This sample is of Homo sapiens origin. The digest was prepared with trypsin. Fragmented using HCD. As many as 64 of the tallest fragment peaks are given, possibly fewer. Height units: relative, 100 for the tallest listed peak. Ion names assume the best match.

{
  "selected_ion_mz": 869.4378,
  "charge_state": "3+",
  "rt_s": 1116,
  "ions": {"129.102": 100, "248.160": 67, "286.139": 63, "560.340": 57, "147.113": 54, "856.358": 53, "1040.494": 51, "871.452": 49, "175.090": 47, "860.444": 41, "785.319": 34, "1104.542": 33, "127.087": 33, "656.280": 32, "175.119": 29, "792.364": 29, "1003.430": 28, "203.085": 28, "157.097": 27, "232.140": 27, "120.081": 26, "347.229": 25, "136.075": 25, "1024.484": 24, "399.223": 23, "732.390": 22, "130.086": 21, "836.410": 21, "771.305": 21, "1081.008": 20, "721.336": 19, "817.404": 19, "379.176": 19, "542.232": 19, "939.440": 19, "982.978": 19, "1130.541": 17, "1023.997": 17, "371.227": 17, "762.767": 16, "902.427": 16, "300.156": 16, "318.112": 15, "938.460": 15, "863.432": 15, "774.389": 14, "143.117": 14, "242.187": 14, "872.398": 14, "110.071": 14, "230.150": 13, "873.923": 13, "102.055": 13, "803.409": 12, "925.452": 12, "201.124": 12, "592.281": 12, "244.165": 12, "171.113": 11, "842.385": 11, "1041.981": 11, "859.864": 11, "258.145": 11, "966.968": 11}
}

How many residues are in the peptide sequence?
It contains 25 residues.

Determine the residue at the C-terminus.
K, lysine.

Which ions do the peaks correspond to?
147.11 y(1) +K, 248.16 y(2) +T, 347.23 y(3) +V, 560.34 y(6) +GGV, 732.39 y(8) +GN[Deamidated], 860.44 y(10) +GA, 982.98 y(19)++, 1040.49 y(20)++ +D, 1104.54 y(21)++ +K, 774.39 y(22)+++ +L, 817.40 y(23)+++ +E, 836.41 y(24)+++ +G, 157.10 b(2) +VG, 286.14 b(3) +E, 399.22 b(4) +L, 872.40 b(8), 873.92 b(15)++, 1081.01 b(21)++, 1130.54 b(22)++ +V, 130.09 y(1)-NH3, 230.15 y(2)-H2O, 129.10 a(2), 258.15 a(3), 371.23 a(4), 863.43 precursor-H2O+++, 143.12 internal LG-CO, 171.11 internal LG, 201.12 internal IS, 242.19 internal LK, 300.16 internal GEL, 102.06 imm. E, 120.08 imm. F

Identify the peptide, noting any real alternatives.
VGELKDDDFERISELGAGN[Deamidated]GGVVTK - 99%